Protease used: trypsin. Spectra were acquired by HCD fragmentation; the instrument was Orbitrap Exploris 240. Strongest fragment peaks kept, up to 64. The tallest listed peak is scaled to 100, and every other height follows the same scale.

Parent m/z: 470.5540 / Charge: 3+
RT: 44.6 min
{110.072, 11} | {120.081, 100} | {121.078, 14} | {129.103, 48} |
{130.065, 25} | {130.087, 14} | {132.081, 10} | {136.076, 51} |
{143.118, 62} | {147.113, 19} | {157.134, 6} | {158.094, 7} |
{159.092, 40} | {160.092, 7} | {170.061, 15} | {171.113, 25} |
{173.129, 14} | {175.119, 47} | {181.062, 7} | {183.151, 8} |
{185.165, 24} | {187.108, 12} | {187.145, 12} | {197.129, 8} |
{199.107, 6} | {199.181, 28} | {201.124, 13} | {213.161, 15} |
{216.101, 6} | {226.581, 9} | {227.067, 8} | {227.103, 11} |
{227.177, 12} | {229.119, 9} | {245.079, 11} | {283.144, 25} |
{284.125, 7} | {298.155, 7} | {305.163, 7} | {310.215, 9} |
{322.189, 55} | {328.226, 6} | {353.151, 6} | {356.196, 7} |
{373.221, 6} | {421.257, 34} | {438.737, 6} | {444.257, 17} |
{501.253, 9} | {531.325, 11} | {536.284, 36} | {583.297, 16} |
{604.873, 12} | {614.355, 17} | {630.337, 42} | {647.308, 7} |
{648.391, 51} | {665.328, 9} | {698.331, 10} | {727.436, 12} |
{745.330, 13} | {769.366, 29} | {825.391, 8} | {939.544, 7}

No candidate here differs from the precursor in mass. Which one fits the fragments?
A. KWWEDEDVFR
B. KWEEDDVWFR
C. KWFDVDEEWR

Option: A; peptide: KWWEDEDVFR. Matches among the b and y ions: 7 for A, 3 for B and 2 for C.

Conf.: 0.99
Peak identities:
Imm-F 120.081
b(2)^2 158.094
Imm-W 159.092
y(1) 175.119
b(2)-NH3 298.155
y(2)-NH3 305.163
y(2) 322.189
y(3) 421.257
y(4) 536.284
y(5)-H2O 647.308
y(5) 665.328
b(5) 745.330